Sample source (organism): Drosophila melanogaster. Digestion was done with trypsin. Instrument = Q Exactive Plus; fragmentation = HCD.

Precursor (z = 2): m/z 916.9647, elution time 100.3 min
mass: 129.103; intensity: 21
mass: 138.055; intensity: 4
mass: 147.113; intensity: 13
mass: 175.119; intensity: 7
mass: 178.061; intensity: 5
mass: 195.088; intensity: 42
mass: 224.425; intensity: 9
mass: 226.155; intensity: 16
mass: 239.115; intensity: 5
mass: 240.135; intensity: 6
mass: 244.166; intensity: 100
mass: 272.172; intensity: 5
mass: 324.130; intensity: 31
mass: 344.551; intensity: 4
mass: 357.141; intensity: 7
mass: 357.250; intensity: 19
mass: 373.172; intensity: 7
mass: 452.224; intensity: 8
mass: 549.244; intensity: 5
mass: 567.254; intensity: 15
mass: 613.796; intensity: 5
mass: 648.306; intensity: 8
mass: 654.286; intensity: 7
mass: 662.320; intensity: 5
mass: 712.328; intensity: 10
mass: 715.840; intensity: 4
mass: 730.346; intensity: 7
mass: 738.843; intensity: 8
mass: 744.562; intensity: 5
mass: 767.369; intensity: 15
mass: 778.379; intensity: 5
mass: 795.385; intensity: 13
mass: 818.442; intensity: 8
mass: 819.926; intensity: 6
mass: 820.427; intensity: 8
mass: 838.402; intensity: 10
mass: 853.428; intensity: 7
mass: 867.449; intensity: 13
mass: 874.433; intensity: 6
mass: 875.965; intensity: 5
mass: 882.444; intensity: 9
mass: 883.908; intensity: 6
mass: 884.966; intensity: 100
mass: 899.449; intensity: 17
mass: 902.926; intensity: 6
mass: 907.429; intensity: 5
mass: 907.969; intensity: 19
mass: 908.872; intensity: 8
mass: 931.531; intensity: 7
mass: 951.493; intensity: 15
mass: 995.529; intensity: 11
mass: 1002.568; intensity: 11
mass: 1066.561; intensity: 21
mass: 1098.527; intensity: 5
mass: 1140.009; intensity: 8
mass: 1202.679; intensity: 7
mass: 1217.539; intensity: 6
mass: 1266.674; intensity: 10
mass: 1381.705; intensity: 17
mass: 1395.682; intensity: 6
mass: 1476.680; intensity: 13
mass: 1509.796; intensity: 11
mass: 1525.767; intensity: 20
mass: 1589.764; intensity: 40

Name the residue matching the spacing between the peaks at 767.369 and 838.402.
Peak-to-peak difference 71.033; matches alanine (A), residue mass 71.037.

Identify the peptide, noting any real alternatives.
1) GHEKDSLALM[Oxidation]QSYLPK, 99%

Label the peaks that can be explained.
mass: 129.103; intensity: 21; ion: y1-H2O
mass: 138.055; intensity: 4; ion: ?
mass: 147.113; intensity: 13; ion: y1
mass: 175.119; intensity: 7; ion: ?
mass: 178.061; intensity: 5; ion: ?
mass: 195.088; intensity: 42; ion: b2
mass: 224.425; intensity: 9; ion: ?
mass: 226.155; intensity: 16; ion: y2-H2O
mass: 239.115; intensity: 5; ion: ?
mass: 240.135; intensity: 6; ion: ?
mass: 244.166; intensity: 100; ion: y2
mass: 272.172; intensity: 5; ion: ?
mass: 324.130; intensity: 31; ion: b3
mass: 344.551; intensity: 4; ion: ?
mass: 357.141; intensity: 7; ion: ?
mass: 357.250; intensity: 19; ion: y3
mass: 373.172; intensity: 7; ion: int EKD
mass: 452.224; intensity: 8; ion: b4
mass: 549.244; intensity: 5; ion: b5-H2O
mass: 567.254; intensity: 15; ion: b5
mass: 613.796; intensity: 5; ion: b11++
mass: 648.306; intensity: 8; ion: b12-H2O++
mass: 654.286; intensity: 7; ion: b6
mass: 662.320; intensity: 5; ion: ?
mass: 712.328; intensity: 10; ion: ?
mass: 715.840; intensity: 4; ion: ?
mass: 730.346; intensity: 7; ion: ?
mass: 738.843; intensity: 8; ion: b13++
mass: 744.562; intensity: 5; ion: ?
mass: 767.369; intensity: 15; ion: b7
mass: 778.379; intensity: 5; ion: ?
mass: 795.385; intensity: 13; ion: b14++
mass: 818.442; intensity: 8; ion: y7-CH4SO
mass: 819.926; intensity: 6; ion: y14++
mass: 820.427; intensity: 8; ion: y14++ iso1
mass: 838.402; intensity: 10; ion: b8
mass: 853.428; intensity: 7; ion: ?
mass: 867.449; intensity: 13; ion: ?
mass: 874.433; intensity: 6; ion: ?
mass: 875.965; intensity: 5; ion: ?
mass: 882.444; intensity: 9; ion: y7
mass: 883.908; intensity: 6; ion: ?
mass: 884.966; intensity: 100; ion: precursor-CH4SO++
mass: 899.449; intensity: 17; ion: ?
mass: 902.926; intensity: 6; ion: ?
mass: 907.429; intensity: 5; ion: ?
mass: 907.969; intensity: 19; ion: ?
mass: 908.872; intensity: 8; ion: ?
mass: 931.531; intensity: 7; ion: y8-CH4SO
mass: 951.493; intensity: 15; ion: b9
mass: 995.529; intensity: 11; ion: y8
mass: 1002.568; intensity: 11; ion: y9-CH4SO
mass: 1066.561; intensity: 21; ion: y9
mass: 1098.527; intensity: 5; ion: b10
mass: 1140.009; intensity: 8; ion: ?
mass: 1202.679; intensity: 7; ion: y11-CH4SO
mass: 1217.539; intensity: 6; ion: ?
mass: 1266.674; intensity: 10; ion: y11
mass: 1381.705; intensity: 17; ion: y12
mass: 1395.682; intensity: 6; ion: ?
mass: 1476.680; intensity: 13; ion: b13
mass: 1509.796; intensity: 11; ion: y13
mass: 1525.767; intensity: 20; ion: b14-CH4SO
mass: 1589.764; intensity: 40; ion: b14